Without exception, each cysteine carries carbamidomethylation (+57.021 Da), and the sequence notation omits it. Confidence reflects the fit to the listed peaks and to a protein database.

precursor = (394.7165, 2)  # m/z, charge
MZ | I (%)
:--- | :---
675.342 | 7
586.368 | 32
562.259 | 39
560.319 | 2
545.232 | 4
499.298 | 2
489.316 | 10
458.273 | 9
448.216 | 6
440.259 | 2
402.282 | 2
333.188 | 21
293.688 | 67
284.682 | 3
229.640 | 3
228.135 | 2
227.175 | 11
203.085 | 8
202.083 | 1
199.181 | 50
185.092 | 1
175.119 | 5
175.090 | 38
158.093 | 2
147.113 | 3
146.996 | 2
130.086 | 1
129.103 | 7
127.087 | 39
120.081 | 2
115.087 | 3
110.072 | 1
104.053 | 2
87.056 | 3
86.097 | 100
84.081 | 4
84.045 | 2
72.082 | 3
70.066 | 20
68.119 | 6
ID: LLNDGTR
ID confidence: very strong
Also possible: -
Calculated monoisotopic mass: 787.4188 Da; Precursor mass error: -0.5 ppm; Intensity explained: 48%; Cleavages seen: 5 of 6; Measured neutral mass: 787.418 Da; Residues whose order the peaks leave open: G5-T6
Identified fragments: 86.097 -> imm(L/I), 199.181 -> a_2, 562.259 -> y_5, 333.188 -> y_3, 227.175 -> b_2, 675.342 -> y_6, 448.216 -> y_4, 175.119 -> y_1, 545.232 -> y_5-17, 87.056 -> imm(N), 228.135 -> int. LN, 158.093 -> y_1-17

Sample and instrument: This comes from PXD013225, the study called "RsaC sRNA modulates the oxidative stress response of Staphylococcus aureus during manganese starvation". The sample is from Staphylococcus aureus. The sample: material: cytoplasmic proteins; method: label-free nanoLC-MS/MS. Proteins were digested with trypsin.